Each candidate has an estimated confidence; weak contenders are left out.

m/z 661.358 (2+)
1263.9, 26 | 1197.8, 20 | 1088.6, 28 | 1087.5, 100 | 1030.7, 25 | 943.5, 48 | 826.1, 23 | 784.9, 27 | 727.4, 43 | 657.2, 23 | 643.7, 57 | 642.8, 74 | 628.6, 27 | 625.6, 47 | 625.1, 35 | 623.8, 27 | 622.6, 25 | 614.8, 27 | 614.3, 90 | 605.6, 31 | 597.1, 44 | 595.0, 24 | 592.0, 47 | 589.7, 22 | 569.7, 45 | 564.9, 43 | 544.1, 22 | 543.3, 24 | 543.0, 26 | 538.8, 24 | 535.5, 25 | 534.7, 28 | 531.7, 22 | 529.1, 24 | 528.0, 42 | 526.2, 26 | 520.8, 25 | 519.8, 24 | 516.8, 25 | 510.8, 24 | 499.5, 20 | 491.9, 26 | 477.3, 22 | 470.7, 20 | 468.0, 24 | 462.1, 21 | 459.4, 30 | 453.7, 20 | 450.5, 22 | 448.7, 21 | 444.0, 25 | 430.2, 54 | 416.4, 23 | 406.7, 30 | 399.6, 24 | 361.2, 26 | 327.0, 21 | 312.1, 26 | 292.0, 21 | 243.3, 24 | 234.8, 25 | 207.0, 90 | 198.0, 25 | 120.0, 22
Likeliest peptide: SFGSDTLALALAR - very high, 99%
PTMs: none
Formula: C58H96N16O19
Intensity explained: 28%
Cleavages seen: 7 of 12
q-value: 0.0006
Peak labels: 120.0: Imm-F | 207.0: a2 | 292.0: b3 | 361.2: b4-H2O | 430.2: y4 | 526.2: y5-NH3 | 543.3: y5 | 614.3: y6 | 727.4: y7 | 943.5: y9 | 1087.5: y11 | 1088.6: y11 13C

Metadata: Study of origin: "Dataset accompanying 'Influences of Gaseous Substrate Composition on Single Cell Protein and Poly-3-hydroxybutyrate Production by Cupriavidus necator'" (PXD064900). The sample comes from Cupriavidus necator H16. Cupriavidus necator was grown in bioreactors on different H2:CO2 gas ratios (1:1, 3:1, 8:1) to study single cell protein and PHB production. Cell pellets were sampled on days 0, 1 and 7 for label-free proteomics to compare protein expression across gas ratios and time. Sample details: strain: H16 (ATCC 17699); material: cell pellet; medium: defined minimal medium DSM 55 modified. Digestion enzyme: trypsin. The instrument in this experiment was Orbitrap Fusion Lumos. The fragment scans are low resolution (about ±0.5 m/z).